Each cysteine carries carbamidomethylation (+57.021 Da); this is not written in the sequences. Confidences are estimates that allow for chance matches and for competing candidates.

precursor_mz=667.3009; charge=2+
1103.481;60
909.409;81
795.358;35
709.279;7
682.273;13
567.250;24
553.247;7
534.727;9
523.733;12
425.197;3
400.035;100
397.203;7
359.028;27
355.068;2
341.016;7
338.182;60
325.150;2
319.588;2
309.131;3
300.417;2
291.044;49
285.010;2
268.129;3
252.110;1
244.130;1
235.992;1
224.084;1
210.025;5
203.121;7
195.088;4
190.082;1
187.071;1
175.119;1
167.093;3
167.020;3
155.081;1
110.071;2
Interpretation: MVGHNLDNDYR
Assignment confidence: almost certain
Competing matches: none
Formula: C55H84N18O19S
Explained intensity: 58%
From protein: Conserved secreted protein (CMN_00466, A0AAI8ZGD3)
Protein positions: 267-277
Measured neutral mass: 1332.587 Da
Residues whose order the peaks leave open: M1-V2, N8-D9
Explained peaks:
1103.481;60 y_9
909.409;81 y_7
795.358;35 y_6
709.279;7 ?
682.273;13 y_5
567.250;24 y_4
553.247;7 ?
534.727;9 ?
523.733;12 y_8 2+
425.197;3 b_4
400.035;100 ?
397.203;7 a_4
359.028;27 ?
355.068;2 ?
341.016;7 ?
338.182;60 y_2
325.150;2 ?
319.588;2 ?
309.131;3 int GHN
300.417;2 ?
291.044;49 ?
285.010;2 ?
268.129;3 ?
252.110;1 int HN
244.130;1 ?
235.992;1 ?
224.084;1 ?
210.025;5 ?
203.121;7 a_2
195.088;4 int GH
190.082;1 ?
187.071;1 ?
175.119;1 y_1
167.093;3 int GH-CO
167.020;3 ?
155.081;1 ?
110.071;2 immonium H

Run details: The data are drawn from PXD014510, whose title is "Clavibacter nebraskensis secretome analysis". Species: Clavibacter nebraskensis NCPPB 2581. Secretomes of a highly aggressive and a weakly aggressive Clavibacter nebraskensis strain were compared after growth in host (corn) and non-host (tomato) xylem sap. The design crosses two strains with two xylem sap media, with biological replicates, analysed by bottom-up proteomics. Enzymatic digestion was performed using trypsin. Analysis was carried out on Q Exactive.